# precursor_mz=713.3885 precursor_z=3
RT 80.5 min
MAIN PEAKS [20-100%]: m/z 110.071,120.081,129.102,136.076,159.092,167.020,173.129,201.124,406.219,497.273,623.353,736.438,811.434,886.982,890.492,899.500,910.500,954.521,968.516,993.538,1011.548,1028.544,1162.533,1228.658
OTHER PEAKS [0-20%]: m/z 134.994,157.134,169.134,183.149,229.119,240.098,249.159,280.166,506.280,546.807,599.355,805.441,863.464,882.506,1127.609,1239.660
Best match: RLTVEDPVTVEYITRYIA
Est. probability: 0.99
Also possible: none in contention
PTMs: none; Monoisotopic mass: 2137.1419 Da; Matched intensity: 60%; Cleavages seen: 10 of 17; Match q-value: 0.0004; Residues the ladder does not order: R1-E5, D6-P7, T14-R15, I17-A18
Assigned peaks: 136.076: immonium Y | 173.129: int. TV-28 | 201.124: int. TV | 229.119: int. VE | 406.219: b(7)^2+ | 497.273: b(9)-18^2+ | 506.280: b(9)^2+ | 546.807: b(10)-18^2+ | 599.355: b(5) | 623.353: y(5) | 736.438: y(6) | 811.434: b(7) | 882.506: a(8) | 886.982: b(15)^2+ | 899.500: y(7) | 910.500: b(8) | 968.516: b(16)^2+ | 993.538: b(9)-18 | 1011.548: b(9) | 1028.544: y(8) | 1127.609: y(9) | 1228.658: y(10) | 1239.660: b(11)

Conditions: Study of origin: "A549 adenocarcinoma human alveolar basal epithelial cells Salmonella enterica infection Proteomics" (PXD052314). Organisms in this study: Escherichia coli and Homo sapiens. The study asks whether proteasome-derived peptides act as antimicrobial defense peptides and how proteasome composition changes during bacterial infection. A549 lung epithelial cells were infected with Salmonella enterica for 1 or 4 hours in triplicate and analysed by whole-cell shotgun proteomics, peptidomics of proteasome-derived peptides (MAPP) and proteasome pull-down proteomics. Sample details: strain: A549; material: cells. No protease was used to prepare these peptides. Fragmentation by HCD; spectra measured on Orbitrap Exploris 480.